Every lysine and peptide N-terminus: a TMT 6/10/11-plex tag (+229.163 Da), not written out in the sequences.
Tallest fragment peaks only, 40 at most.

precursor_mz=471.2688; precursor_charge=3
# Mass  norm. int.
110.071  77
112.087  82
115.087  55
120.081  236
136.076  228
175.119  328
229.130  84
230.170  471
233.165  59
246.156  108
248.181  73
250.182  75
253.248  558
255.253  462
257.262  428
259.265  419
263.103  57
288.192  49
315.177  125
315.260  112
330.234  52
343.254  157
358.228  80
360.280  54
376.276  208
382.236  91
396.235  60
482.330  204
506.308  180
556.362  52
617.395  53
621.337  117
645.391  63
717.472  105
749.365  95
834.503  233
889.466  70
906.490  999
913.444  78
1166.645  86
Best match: IRYEDFIAR
How sure: near certain, 99%
Lower-ranked matches: nothing close
PTMs: only the fixed ones; Monoisotopic mass: 1410.7822 Da; Precursor error: +1.6 ppm; Bonds covered: 6 of 8; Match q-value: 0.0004; Organism: Pisum sativum; Residues whose order the peaks leave open: Y3-E4, F6-I7
Peaks accounted for: [(112.087, "imm R-NH3"), (120.081, "imm F"), (136.076, "imm Y"), (175.119, "y1"), (229.130, "y2-NH3"), (230.170, "whole tag"), (246.156, "y2"), (250.182, "b2^2"), (263.103, "internal DF"), (315.260, "a1"), (343.254, "b1"), (396.235, "b4^2"), (482.330, "b2-NH3"), (506.308, "y4"), (621.337, "y5"), (645.391, "b3-NH3"), (889.466, "b5-NH3"), (906.490, "b5"), (913.444, "y7"), (1166.645, "b7")]

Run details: The biological material was derived from Lathyrus oleraceus subsp. oleraceus. Conditions of this sample: material: seed protein isolate. Proteolysis was carried out with trypsin. Measured on Q Exactive.